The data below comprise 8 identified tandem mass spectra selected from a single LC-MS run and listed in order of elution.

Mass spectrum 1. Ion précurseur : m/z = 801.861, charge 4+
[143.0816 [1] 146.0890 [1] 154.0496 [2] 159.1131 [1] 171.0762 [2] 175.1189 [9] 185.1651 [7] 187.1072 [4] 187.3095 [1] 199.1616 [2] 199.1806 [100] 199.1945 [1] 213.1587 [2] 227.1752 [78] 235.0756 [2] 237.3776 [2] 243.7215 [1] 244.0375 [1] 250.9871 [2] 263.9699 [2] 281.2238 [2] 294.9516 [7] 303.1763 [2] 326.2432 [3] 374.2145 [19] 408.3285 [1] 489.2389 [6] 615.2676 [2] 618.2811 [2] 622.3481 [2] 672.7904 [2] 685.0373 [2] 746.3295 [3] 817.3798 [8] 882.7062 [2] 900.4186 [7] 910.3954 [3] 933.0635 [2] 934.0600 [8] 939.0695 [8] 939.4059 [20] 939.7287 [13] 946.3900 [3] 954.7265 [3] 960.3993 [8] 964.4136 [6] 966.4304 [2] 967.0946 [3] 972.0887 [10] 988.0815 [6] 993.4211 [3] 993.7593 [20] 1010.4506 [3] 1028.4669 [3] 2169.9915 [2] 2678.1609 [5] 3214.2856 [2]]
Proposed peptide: LLVSM[+15.9949]C[+57.0215]QGNRDENQSINHQM[+15.9949]AQEDAQR, 0.90
Intensity explained: 64%
Bonds covered: 10 of 26
Observed mass: 3203.415 Da
Peak annotations:
199.1806: a2
227.1752: b2
374.2145: y3
175.1189: y1
960.3993: y24+++
817.3798: y7
185.1651: internal LV-CO
900.4186: y8-CH4SO
964.4136: y8
489.2389: y4
187.1072: internal VS
993.4211: y25+++
1028.4669: y9-CH4SO
326.2432: b3
618.2811: y5
235.0756: internal SM[+15.9949]
615.2676: y10++
213.1587: internal LV
303.1763: y2
159.1131: internal VS-CO

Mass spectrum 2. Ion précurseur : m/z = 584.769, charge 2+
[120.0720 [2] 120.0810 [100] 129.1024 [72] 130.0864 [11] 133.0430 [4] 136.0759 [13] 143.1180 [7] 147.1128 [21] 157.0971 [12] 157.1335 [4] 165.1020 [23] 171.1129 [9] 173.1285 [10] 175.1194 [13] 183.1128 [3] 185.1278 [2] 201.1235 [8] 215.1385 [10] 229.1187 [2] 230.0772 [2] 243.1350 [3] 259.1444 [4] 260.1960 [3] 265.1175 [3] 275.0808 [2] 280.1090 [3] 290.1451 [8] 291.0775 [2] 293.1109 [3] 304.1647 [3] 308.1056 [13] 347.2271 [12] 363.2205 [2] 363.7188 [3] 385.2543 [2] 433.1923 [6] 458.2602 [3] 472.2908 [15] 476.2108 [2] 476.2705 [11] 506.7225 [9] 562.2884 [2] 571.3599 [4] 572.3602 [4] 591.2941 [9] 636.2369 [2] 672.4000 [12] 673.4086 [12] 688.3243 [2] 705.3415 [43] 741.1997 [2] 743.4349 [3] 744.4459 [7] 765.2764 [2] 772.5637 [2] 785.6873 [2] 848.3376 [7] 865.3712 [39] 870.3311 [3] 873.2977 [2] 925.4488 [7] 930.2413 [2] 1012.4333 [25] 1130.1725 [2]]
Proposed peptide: GVFC[+57.0215]NDESIK, 0.99
Intensity explained: 68%
Bonds covered: 8 of 9
Observed mass: 1167.523 Da
Peak annotations:
120.0810: imm. F
129.1024: a2
705.3415: y6
865.3712: y7
1012.4333: y8
147.1128: y1
308.1056: internal FC[+57.0215]
157.0971: b2
347.2271: y3
476.2705: y4
130.0864: y1-NH3
173.1285: internal SI-CO
591.2941: y5
506.7225: y8++
201.1235: internal SI
848.3376: y7-NH3
433.1923: y7++
133.0430: imm. C(cam)
304.1647: b3
280.1090: internal FC[+57.0215]-CO
260.1960: y2
458.2602: y4-H2O
183.1128: internal SI-H2O
230.0772: internal ND
275.0808: internal C[+57.0215]N

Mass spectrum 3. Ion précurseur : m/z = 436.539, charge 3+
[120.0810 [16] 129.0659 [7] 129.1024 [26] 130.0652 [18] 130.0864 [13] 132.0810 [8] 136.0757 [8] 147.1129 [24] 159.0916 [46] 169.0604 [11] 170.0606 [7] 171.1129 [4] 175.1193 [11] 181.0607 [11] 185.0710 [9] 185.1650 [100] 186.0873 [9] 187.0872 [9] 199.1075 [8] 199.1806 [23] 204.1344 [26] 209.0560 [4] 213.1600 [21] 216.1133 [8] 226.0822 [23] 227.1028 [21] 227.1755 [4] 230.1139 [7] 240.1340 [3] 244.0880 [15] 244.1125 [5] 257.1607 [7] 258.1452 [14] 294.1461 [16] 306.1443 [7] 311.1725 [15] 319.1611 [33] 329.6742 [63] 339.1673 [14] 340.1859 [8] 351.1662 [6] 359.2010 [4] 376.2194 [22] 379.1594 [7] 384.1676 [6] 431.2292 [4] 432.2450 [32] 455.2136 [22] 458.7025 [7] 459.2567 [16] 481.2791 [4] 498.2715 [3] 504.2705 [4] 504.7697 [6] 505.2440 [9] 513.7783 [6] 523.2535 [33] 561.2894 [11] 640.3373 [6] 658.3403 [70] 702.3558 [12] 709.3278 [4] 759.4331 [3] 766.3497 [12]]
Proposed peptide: ENLGQGWM[+15.9949]TQK, 0.99
Intensity explained: 29%
Bonds covered: 6 of 10
Observed mass: 1306.595 Da
Peak annotations:
159.0916: imm. W
523.2535: y4
129.1024: y1-H2O
147.1129: y1
226.0822: b2-H2O
376.2194: y3
459.2567: y4-CH4SO
244.0880: b2
339.1673: b3-H2O
258.1452: y2-NH3
130.0864: y1-NH3
766.3497: y6
702.3558: y6-CH4SO
505.2440: y4-H2O
257.1607: y2-H2O
709.3278: y5

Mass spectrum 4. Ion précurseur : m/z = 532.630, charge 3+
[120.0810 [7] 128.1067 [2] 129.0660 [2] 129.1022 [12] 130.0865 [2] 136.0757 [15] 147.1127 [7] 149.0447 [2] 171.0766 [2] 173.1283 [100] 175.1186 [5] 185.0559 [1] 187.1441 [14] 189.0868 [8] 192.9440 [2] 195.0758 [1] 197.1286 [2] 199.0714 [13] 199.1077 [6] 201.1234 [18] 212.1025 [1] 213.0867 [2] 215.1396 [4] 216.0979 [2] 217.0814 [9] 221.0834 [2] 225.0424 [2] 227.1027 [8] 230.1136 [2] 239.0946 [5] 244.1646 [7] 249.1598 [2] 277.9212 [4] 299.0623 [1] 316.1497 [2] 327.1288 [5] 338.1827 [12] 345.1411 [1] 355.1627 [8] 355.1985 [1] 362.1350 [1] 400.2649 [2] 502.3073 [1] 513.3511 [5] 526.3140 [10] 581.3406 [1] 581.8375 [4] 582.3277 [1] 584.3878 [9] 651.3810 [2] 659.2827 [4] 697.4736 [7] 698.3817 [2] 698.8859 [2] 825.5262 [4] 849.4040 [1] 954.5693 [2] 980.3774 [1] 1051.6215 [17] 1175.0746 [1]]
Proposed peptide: SLDTQPEQLALRPK, 0.99
Intensity explained: 72%
Bonds covered: 11 of 13
Observed mass: 1594.868 Da
Peak annotations:
173.1283: a2
201.1234: b2
1051.6215: y9
199.0714: internal DT-H2O
129.1022: y1-H2O
526.3140: y9++
217.0814: internal DT
584.3878: y5
227.1027: internal PE
355.1627: internal QPE
189.0868: internal DT-CO
244.1646: y2
697.4736: y6
147.1127: y1
199.1077: internal PE-CO
327.1288: internal DTQ-H2O
513.3511: y4
825.5262: y7
581.8375: y10-NH3++
698.8859: y12++ iso1
130.0865: y1-NH3
230.1136: internal TQ
698.3817: y12++
954.5693: y8
400.2649: y3
316.1497: b3
581.3406: y10-H2O++
345.1411: internal DTQ
212.1025: internal TQ-H2O

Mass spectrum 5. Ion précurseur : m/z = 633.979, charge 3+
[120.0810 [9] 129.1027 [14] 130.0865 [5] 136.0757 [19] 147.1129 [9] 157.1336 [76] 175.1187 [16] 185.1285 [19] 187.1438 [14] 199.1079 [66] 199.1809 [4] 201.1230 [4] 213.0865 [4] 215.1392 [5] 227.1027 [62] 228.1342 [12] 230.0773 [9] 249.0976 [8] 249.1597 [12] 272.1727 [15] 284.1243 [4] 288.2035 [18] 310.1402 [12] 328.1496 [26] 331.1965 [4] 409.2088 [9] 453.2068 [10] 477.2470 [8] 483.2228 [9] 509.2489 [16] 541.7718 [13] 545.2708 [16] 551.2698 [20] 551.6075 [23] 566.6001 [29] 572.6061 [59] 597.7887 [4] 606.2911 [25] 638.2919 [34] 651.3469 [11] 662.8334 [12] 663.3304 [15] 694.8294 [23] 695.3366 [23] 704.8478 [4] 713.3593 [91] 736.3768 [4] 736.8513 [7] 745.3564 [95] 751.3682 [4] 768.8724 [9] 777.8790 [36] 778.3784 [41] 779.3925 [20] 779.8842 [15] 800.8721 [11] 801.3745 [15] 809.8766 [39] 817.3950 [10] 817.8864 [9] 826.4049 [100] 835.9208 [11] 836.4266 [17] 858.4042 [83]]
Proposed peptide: ALPETIEEAENM[+15.9949]QRPR, 0.99
Intensity explained: 63%
Bonds covered: 9 of 15
Observed mass: 1898.915 Da
Peak annotations:
826.4049: y14-CH4SO++
745.3564: y12++
713.3593: y12-CH4SO++
858.4042: y14++
157.1336: a2
572.6061: y14+++
778.3784: y13-CH4SO++ iso1
809.8766: y13++
777.8790: y13-CH4SO++
638.2919: y10++
328.1496: internal PET
606.2911: y10-CH4SO++
695.3366: y11++ iso1
694.8294: y11++
185.1285: b2
175.1187: y1
509.2489: y8++
272.1727: y2
663.3304: y11-CH4SO++ iso1
801.3745: y13-H2O++ iso1
662.8334: y11-CH4SO++
310.1402: internal PET-H2O
800.8721: y13-H2O++
409.2088: y6++
477.2470: y8-CH4SO++

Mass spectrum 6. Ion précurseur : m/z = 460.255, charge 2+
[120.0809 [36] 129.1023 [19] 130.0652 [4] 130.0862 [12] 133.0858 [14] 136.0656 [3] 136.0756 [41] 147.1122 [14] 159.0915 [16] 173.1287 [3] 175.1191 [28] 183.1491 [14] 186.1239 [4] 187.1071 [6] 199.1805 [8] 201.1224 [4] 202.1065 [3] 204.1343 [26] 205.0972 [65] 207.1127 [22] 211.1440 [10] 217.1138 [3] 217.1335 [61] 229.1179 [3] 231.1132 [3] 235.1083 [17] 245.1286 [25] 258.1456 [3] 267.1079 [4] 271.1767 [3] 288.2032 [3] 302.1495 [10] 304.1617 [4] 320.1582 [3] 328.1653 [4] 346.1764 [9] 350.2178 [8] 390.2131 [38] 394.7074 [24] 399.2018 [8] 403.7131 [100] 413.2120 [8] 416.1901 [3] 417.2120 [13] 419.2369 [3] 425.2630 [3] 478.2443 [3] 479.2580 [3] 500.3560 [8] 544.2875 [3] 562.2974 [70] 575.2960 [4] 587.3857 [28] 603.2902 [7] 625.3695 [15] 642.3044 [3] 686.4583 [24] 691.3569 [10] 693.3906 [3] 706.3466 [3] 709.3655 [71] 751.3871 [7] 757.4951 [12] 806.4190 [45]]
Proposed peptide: IPFTAWGK, 0.99
Intensity explained: 63%
Bonds covered: 6 of 7
Observed mass: 918.495 Da
Peak annotations:
403.7131: y7++
709.3655: y6
562.2974: y5
217.1335: internal PF-CO
806.4190: y7
390.2131: y3
120.0809: imm. F
204.1343: y2
245.1286: internal PF
394.7074: y7-H2O++
129.1023: y1-H2O
159.0915: imm. W
183.1491: a2
147.1122: y1
417.2120: internal PFTA
130.0862: y1-NH3
302.1495: internal FTA-H2O
211.1440: b2
691.3569: y6-H2O
346.1764: internal PFT
603.2902: internal PFTAW
187.1071: y2-NH3
186.1239: y2-H2O
328.1653: internal PFT-H2O
544.2875: y5-H2O
416.1901: internal TAWG
320.1582: internal FTA

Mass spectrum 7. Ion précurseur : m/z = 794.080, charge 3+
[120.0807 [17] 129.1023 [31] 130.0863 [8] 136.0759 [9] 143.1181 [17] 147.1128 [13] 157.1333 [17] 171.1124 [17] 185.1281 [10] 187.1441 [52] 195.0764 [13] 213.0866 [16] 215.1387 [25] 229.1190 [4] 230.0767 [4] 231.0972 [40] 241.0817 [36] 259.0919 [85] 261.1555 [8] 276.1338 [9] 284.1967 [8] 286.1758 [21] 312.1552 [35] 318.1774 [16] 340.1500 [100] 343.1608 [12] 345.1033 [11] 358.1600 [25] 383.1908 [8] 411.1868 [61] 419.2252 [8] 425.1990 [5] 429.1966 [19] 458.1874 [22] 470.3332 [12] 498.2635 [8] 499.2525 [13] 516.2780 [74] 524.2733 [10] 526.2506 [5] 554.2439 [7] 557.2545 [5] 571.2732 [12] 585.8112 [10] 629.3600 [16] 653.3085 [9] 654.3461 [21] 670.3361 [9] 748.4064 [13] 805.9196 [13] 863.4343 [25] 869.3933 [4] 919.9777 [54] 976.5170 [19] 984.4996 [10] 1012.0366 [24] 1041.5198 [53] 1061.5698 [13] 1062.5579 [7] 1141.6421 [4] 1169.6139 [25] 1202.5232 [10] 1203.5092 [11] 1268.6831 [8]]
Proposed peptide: EEVAILDDNLVKGPEELPTGNK, 0.99
Intensity explained: 74%
Bonds covered: 17 of 21
Observed mass: 2379.218 Da
Peak annotations:
340.1500: b3-H2O
259.0919: b2
516.2780: y5
411.1868: b4-H2O
919.9777: y17++
1041.5198: y10
231.0972: a2
241.0817: b2-H2O
129.1023: y1-H2O
863.4343: y16++
1169.6139: y11
358.1600: b3
1012.0366: y19++
458.1874: internal LDDN
976.5170: y18++
429.1966: b4
143.1181: internal VA-CO
157.1333: internal AI-CO
171.1124: internal VA
629.3600: y6
318.1774: y3
147.1128: y1
805.9196: y15++
748.4064: y14++
1061.5698: y20++
499.2525: y5-NH3
343.1608: internal DNL
345.1033: internal DDN
984.4996: y9
524.2733: b5-H2O
185.1281: internal AI
419.2252: y4
498.2635: y5-H2O
1268.6831: y12
130.0863: y1-NH3
284.1967: internal VAI
261.1555: y2
230.0767: internal DN
229.1190: internal EV

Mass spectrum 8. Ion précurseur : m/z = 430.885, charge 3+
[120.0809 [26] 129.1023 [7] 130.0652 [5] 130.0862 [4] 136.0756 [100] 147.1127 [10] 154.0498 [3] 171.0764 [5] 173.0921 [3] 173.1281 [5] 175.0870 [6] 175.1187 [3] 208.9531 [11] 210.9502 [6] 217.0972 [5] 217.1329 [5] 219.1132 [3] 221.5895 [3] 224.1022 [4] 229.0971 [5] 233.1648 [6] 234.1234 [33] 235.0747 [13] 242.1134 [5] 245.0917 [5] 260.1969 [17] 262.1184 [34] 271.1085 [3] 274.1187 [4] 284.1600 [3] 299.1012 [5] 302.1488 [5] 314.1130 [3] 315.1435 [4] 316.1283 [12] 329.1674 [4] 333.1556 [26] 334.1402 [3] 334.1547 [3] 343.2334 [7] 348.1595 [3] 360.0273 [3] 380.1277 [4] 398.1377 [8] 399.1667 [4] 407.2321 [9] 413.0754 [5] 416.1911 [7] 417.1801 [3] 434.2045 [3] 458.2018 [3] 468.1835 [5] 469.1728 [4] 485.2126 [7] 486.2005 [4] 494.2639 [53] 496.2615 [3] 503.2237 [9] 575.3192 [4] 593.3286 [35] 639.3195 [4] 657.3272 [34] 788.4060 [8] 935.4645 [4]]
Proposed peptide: NFATSLYSM[+15.9949]IK, 0.99
Intensity explained: 75%
Bonds covered: 8 of 10
Observed mass: 1289.633 Da
Peak annotations:
136.0756: imm. Y
494.2639: y4
593.3286: y5-CH4SO
657.3272: y5
262.1184: b2
234.1234: a2
120.0809: imm. F
333.1556: b3
260.1969: y2
235.0747: internal SM[+15.9949]
316.1283: b3-NH3
147.1127: y1
503.2237: b5-H2O
407.2321: y3
398.1377: internal YSM[+15.9949]
343.2334: y3-CH4SO
416.1911: b4-H2O
129.1023: y1-H2O
245.0917: b2-NH3
380.1277: internal YSM[+15.9949]-H2O
130.0862: y1-NH3
639.3195: y5-H2O
329.1674: y5++
315.1435: b3-H2O
434.2045: b4
173.0921: internal AT
348.1595: internal SM[+15.9949]I
219.1132: internal FA
417.1801: b4-NH3

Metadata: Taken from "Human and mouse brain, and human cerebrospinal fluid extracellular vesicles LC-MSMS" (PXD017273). The study's record names Homo sapiens and Mus musculus. The study develops and quality-controls protocols for separating extracellular vesicles from human and mouse brain tissue and from human cerebrospinal fluid, characterising them biophysically and by proteomics. This deposited run covers the proteome of extracellular vesicles isolated from human cerebrospinal fluid. CSF EVs isolated with MagCapture Exosome Isolation Kit PS; short SDS-PAGE run, in-gel trypsin digestion; NanoAcquity nanoLC on Magic C18AQ, 60 min gradient; Q Exactive positive ESI, top-10 DDA HCD. Proteolysis: trypsin. Instrument: Q Exactive HF (fragmentation by HCD).